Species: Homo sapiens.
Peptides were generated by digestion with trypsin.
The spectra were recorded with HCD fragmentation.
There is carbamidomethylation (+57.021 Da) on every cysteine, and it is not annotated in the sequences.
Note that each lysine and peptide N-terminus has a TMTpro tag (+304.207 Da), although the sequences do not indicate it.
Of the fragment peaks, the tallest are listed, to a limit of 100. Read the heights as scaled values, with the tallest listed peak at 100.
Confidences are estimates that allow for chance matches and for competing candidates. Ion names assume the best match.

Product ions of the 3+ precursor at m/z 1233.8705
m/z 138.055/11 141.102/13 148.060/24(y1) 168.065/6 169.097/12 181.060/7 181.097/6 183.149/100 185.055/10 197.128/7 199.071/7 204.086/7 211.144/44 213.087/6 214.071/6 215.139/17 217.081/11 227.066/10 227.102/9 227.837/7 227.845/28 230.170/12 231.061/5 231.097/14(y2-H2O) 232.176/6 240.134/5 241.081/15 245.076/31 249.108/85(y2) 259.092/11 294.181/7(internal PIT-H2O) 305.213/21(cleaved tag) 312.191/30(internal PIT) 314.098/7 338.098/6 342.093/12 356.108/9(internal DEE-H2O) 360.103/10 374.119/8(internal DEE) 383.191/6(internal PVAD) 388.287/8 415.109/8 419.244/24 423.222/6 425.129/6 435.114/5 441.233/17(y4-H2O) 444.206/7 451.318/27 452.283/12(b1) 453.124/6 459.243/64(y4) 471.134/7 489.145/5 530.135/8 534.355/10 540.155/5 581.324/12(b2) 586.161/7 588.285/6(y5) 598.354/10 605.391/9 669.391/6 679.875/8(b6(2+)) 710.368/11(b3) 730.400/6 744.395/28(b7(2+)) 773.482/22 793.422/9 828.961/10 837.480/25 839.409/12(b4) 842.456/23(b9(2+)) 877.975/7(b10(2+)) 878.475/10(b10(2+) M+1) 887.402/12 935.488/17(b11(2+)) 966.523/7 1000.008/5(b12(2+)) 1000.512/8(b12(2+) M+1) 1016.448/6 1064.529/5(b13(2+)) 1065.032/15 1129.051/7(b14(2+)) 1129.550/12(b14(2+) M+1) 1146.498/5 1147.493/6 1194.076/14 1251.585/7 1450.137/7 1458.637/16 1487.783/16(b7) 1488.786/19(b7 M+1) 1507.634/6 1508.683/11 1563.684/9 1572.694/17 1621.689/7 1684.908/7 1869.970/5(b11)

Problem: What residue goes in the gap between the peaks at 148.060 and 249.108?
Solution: Taking the difference yields 101.048, in agreement with threonine (T), residue mass 101.048.

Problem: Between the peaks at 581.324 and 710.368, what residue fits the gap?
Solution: Measured gap 129.044 versus residue mass 129.043: a match to glutamate (E).

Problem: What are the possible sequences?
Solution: FEEESKEPVADEEEEDS(+79.97)DDDVEPITE (secure)

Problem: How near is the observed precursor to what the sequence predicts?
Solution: The calculated m/z equals 1233.8708; accordingly, the error equals -0.2 ppm.

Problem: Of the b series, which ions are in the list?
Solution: b1, b2, b3, b4, b6, b7, b9, b10, b11, b12, b13 and b14.